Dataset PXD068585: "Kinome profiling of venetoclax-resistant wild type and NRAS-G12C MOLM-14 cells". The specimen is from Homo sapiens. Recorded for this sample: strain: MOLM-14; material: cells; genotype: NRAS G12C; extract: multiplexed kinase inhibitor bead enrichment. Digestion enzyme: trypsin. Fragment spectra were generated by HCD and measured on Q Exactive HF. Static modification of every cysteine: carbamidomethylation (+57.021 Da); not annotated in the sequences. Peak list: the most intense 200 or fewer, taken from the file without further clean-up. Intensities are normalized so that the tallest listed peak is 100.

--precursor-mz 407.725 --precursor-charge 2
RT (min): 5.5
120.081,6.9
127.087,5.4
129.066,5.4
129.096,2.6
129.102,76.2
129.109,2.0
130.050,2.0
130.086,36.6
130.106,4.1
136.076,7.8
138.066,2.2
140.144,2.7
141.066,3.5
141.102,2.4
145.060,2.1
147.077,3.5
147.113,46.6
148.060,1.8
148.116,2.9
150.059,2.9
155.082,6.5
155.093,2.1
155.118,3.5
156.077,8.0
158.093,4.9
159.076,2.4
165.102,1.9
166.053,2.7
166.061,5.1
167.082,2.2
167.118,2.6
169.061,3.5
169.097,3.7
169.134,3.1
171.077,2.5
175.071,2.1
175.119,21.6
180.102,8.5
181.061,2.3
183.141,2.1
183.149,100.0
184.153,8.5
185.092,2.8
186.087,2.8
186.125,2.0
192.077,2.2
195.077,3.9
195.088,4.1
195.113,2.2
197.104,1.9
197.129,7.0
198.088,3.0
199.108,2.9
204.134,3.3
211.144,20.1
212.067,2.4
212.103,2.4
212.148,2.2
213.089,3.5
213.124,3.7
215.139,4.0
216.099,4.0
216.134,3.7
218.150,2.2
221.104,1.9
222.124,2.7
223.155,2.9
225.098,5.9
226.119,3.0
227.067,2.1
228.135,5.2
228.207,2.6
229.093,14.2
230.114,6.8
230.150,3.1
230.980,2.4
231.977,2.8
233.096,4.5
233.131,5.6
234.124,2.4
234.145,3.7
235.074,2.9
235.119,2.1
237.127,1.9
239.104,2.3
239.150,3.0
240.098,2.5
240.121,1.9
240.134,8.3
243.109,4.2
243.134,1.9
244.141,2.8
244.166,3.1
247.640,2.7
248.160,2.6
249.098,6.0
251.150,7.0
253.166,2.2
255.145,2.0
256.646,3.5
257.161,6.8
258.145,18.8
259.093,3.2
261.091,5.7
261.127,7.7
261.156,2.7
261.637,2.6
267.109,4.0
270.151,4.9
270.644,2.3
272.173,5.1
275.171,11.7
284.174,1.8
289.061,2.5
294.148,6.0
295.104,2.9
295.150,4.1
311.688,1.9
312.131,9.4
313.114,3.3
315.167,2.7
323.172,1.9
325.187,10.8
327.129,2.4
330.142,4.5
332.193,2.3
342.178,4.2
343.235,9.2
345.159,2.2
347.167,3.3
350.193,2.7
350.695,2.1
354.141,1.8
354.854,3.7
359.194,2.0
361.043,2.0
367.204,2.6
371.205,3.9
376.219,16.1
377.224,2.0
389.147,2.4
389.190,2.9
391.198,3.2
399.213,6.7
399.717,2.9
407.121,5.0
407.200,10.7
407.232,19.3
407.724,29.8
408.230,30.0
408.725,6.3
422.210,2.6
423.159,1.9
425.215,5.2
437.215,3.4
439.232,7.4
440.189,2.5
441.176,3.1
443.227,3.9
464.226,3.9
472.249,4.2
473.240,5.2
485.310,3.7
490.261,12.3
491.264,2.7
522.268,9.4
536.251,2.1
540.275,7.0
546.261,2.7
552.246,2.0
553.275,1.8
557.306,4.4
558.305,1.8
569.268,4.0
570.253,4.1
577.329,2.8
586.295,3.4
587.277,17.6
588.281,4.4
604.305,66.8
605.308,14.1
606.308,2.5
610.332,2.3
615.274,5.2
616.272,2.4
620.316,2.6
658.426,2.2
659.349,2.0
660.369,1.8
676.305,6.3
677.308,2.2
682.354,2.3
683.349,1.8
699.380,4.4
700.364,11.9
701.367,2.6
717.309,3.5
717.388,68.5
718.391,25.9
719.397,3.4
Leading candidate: PLNNTQK
Match probability: 99%
Lower-ranked matches: -
Elemental formula: C34H59N11O12
Calculated monoisotopic mass: 813.4345 Da
Observed mass: 813.435 Da
Peaks accounted for:
  129.102 y1-H2O
  130.086 y1-NH3
  147.113 y1
  148.116 y1+i
  183.149 a2
  184.153 a2+i
  198.088 int(NT-H2O)
  211.144 b2
  212.103 int(TQ-H2O)
  212.148 b2+i
  216.099 int(NT)
  228.135 int(LN)
  229.093 int(NN)
  230.114 int(TQ)
  257.161 y2-H2O
  258.145 y2-NH3
  275.171 y2
  312.131 int(NNT-H2O)
  325.187 b3
  330.142 int(NNT)
  342.178 int(LNN)
  350.193 y6-H2O²⁺
  350.695 y6-H2O²⁺+i
  359.194 y6²⁺
  376.219 y3
  377.224 y3+i
  399.213 precursor-NH3²⁺
  399.717 precursor-NH3²⁺+i
  407.724 precursor²⁺
  439.232 b4
  443.227 int(LNNT)
  472.249 y4-H2O
  473.240 y4-NH3
  490.261 y4
  491.264 y4+i
  522.268 b5-H2O
  540.275 b5
  586.295 y5-H2O
  587.277 y5-NH3
  588.281 y5-NH3+i
  604.305 y5
  605.308 y5+i
  606.308 y5+2i
  699.380 y6-H2O
  700.364 y6-NH3
  701.367 y6-NH3+i
  717.388 y6
  718.391 y6+i
  719.397 y6+2i